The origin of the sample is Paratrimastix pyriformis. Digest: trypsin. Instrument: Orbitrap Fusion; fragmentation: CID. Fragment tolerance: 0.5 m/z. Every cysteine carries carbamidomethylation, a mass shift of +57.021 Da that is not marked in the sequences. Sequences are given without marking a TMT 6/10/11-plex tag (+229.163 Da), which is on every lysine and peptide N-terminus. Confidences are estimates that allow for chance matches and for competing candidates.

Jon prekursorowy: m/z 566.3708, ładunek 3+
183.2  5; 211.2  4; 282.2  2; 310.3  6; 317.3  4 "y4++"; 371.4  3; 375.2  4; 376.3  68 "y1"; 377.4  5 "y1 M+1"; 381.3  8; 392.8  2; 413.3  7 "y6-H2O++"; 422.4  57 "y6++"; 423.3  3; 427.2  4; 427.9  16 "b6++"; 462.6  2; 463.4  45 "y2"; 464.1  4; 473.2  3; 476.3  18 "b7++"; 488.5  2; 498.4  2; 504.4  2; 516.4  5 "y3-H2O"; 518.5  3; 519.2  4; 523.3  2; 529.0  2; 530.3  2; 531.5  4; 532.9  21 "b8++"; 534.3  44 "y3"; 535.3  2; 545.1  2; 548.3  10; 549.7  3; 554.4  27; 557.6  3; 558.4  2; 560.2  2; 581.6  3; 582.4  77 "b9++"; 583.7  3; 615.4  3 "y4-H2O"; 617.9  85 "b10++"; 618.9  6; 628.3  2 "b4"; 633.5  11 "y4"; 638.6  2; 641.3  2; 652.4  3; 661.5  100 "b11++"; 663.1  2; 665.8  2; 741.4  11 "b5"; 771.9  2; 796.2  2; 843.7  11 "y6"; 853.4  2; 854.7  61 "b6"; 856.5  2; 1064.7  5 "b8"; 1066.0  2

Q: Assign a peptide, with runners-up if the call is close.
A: GLDLLLPLVASK
Est. probability: 99%

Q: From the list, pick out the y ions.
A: y1, y2, y3, y4 and y6.